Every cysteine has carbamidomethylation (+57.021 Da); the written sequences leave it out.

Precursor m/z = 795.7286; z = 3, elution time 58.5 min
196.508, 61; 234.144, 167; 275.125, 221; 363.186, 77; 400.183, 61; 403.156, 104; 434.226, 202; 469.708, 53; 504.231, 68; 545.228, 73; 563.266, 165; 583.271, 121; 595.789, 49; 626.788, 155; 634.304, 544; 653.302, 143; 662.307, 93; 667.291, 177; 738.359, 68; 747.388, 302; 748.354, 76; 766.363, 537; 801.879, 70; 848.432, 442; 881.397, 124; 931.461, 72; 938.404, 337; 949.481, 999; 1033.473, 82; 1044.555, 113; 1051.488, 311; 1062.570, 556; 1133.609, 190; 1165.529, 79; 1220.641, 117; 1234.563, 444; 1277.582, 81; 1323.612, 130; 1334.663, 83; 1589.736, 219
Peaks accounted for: 234.14 = y2 +SK; 363.19 = y3 +E; 434.23 = y4 +A; 563.27 = y5 +E; 634.30 = y6 +A; 747.39 = y7 +I; 848.43 = y8 +T; 949.48 = y9 +T; 1062.57 = y10 +L; 1133.61 = y11 +A; 1220.64 = y12 +S; 1334.66 = y13 +N; 275.13 = b2 +HH; 504.23 = b4 +QT; 667.29 = b5 +Y; 766.36 = b6 +V; 881.40 = b7 +N[+0.9840]; 938.40 = b8 +G; 469.71 = b8^2; 1051.49 = b9 +L; 1165.53 = b10 +N; 583.27 = b10^2; 626.79 = b11^2 +S; 1323.61 = b12 +A; 662.31 = b12^2; 931.46 = y9-H2O; 1044.56 = y10-H2O; 748.35 = b6-H2O; 1033.47 = b9-H2O; 1234.56 = b11-H2O; 653.30 = b12-H2O^2; 400.18 = N[+0.9840]GLN internal
Suggested sequence: HHQTYVN[+0.9840]GLNSALTTIAEAESK, very high, 98%
Mass error: +1.3 ppm | Matched intensity: 91% | Bond coverage: 18 of 21 | Taxon: Sordaria macrospora

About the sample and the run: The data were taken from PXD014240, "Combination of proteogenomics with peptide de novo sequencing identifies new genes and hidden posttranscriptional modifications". The sample is from Sordaria macrospora. Experimental condition: strain: R19027 (wild type); genotype: wild type; genome: PRJNA391581; material: mycelium; time: 7 days; medium: BMM liquid medium; method: trypsin digestion, pH 8. The peptides come from proteins digested with trypsin.